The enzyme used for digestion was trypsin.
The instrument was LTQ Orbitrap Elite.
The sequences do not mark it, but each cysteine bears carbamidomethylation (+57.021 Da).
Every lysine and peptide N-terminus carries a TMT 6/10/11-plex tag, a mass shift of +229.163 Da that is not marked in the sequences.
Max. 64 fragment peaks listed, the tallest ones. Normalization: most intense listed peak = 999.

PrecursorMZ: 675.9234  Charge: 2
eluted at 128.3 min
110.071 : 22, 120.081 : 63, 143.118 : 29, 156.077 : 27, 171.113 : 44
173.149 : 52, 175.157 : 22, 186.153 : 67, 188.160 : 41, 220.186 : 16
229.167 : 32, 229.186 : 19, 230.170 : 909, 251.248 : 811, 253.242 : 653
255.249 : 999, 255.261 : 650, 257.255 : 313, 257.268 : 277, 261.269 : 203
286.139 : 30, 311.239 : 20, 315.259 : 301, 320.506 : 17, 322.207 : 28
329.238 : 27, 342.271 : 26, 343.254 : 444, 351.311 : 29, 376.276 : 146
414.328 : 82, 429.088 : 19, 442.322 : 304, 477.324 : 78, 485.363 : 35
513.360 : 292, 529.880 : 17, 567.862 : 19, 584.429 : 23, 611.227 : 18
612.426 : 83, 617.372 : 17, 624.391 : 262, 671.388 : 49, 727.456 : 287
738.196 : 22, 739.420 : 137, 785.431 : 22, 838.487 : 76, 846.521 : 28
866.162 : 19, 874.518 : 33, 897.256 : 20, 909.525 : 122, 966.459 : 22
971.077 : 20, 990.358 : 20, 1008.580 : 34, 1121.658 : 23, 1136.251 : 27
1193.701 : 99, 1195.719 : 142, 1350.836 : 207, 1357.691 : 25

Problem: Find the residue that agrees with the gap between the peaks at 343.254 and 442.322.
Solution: A gap of 99.068 fits valine (V), residue mass 99.068.

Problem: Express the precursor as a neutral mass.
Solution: M = (m/z − 1.00728) × 2 = 1349.832 Da.

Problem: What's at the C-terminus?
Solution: Lysine, i.e. K.

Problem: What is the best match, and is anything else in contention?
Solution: LVAVDFTK
Probability correct: 99%

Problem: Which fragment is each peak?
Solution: {"cleaved tag": 230.17, "b1": 343.25, "b2": 442.32, "a1": 315.26, "b3": 513.36, "b5": 727.46, "y3": 624.39, "parent": 1350.84, "y1": 376.28, "y4": 739.42, "y6": 909.53, "b4": 612.43, "a2": 414.33, "y2": 477.32, "y5": 838.49, "imm(F)": 120.08, "a3": 485.36, "b6": 874.52, "internal AVD": 286.14, "a4": 584.43}